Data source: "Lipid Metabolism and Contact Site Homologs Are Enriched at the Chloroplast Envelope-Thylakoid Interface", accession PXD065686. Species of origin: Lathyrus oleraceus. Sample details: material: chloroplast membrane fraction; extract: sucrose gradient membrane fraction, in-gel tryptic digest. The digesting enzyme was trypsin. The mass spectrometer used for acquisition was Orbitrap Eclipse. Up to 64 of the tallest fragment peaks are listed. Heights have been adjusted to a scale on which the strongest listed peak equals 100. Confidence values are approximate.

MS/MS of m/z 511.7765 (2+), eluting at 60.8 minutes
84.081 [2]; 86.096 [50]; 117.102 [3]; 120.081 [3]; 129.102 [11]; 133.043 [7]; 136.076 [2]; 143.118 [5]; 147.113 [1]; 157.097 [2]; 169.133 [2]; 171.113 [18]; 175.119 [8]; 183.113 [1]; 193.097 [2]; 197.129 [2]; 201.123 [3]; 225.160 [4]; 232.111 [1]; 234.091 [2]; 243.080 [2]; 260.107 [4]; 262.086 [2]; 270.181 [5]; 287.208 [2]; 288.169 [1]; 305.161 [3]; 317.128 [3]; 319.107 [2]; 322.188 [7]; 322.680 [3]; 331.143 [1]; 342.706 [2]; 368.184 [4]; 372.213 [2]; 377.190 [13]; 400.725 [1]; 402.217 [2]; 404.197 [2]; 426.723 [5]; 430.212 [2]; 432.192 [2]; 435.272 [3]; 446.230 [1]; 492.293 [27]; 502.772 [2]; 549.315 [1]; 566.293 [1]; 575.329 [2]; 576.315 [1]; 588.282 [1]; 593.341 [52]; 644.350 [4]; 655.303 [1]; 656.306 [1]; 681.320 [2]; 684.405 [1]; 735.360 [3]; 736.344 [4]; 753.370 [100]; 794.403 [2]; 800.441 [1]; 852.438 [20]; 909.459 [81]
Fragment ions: 86.096 L/I immonium, 120.081 F immonium, 129.102 internal GV-CO, 133.043 C(cam) immonium, 143.118 a2, 157.097 internal GV, 171.113 b2, 175.119 y1, 232.111 internal VC(cam)-CO, 234.091 internal C(cam)T-CO, 260.107 internal VC(cam), 262.086 internal C(cam)T, 270.181 b3, 288.169 y5-H2O^2, 305.161 y2-NH3, 317.128 internal GVC(cam), 319.107 internal C(cam)TG, 322.188 y2, 368.184 y6-H2O^2, 377.190 y6^2, 402.217 a4, 426.723 y7^2, 430.212 b4, 432.192 internal C(cam)TGI, 435.272 y3, 446.230 y8-H2O^2, 492.293 y4, 502.772 precursor-H2O^2, 575.329 y5-H2O, 576.315 y5-NH3, 588.282 b6, 593.341 y5, 735.360 y6-H2O, 736.344 y6-NH3, 753.370 y6, 852.438 y7, 909.459 y8
Candidate sequences:
* IGVC(cam)TGIFR, high, 99%
Modifications: carbamidomethylation on C4; Elemental formula: C45H75N13O12S; Theoretical neutral mass: 1021.5379 Da; Matched intensity: 90%; Cleavages seen: 8 of 8; Observed mass: 1021.538 Da; Order not shown by the fragments: none